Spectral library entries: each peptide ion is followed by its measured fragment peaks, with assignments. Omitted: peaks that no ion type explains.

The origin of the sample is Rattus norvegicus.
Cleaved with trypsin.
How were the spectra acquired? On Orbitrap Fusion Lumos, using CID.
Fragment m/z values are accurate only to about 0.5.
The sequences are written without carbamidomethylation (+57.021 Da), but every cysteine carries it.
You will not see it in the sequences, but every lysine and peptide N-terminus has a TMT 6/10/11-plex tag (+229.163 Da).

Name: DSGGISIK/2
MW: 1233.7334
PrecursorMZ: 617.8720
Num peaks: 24
345.2 60 b1+
376.3 81 y1+
404.2 9 a2+
432.2 21 b2+
461.2 5 a3+
489.3 42 y2+ or b3+
546.3 31 b4+
547.2 5 b4+ isotope
576.3 64 y3+
608.9 87 precursor-H2O++
631.3 26 a5+
659.3 41 b5+
660.1 6 b5+ isotope
689.4 19 y4+
690.4 4 y4+ isotope
728.3 12 b6-H2O+
746.4 68 y5+ or b6+
803.6 40 y6+
831.4 9 a7+
841.4 27 b7-H2O+
859.5 35 b7+
872.6 4 y7-H2O+
890.5 100 y7+
891.5 7 y7+ isotope
How sure: 99%